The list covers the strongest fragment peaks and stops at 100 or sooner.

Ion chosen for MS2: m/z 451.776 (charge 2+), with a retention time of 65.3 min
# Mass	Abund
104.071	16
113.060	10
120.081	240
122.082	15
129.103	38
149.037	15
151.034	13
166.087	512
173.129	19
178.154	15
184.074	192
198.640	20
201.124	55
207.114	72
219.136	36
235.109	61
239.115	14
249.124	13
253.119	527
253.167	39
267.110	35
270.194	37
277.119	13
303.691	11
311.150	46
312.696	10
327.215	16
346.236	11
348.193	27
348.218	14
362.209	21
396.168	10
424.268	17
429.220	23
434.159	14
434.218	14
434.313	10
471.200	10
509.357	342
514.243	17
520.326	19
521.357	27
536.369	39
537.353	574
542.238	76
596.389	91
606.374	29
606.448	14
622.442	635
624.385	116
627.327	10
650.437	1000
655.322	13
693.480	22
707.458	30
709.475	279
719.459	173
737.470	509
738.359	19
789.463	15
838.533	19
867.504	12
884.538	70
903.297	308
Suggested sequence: IRGPILSF, probability 0.99
Backbone bonds with an ion: 7 of 7 | From protein: Replication factor C subunit 5 (RFC5, P40937) | Species: Homo sapiens | Precursor neutral mass: 901.537 Da
Fragment ions:
m/z 120.081: Imm-F
m/z 166.087: y1+
m/z 173.129: internal LS-CO
m/z 201.124: internal LS
m/z 235.109: y2-H2O+
m/z 253.119: y2+
m/z 253.167: b2-NH3+
m/z 270.194: b2+
m/z 327.215: b3+
m/z 348.193: y3-H2O+
m/z 424.268: b4+
m/z 509.357: a5+
m/z 520.326: b5-NH3+
m/z 537.353: b5+
m/z 622.442: a6+
m/z 650.437: b6+
m/z 709.475: a7+
m/z 719.459: b7-H2O+
m/z 737.470: b7+
m/z 789.463: y7+

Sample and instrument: Species of origin: Homo sapiens. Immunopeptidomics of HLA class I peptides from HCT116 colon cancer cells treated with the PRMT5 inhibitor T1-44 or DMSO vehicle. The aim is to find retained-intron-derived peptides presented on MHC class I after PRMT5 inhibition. Sample conditions: strain: HCT116; material: colon cancer cells. The spectra come from peptides that were not subjected to protease digestion. Source instrument: Orbitrap Fusion Lumos.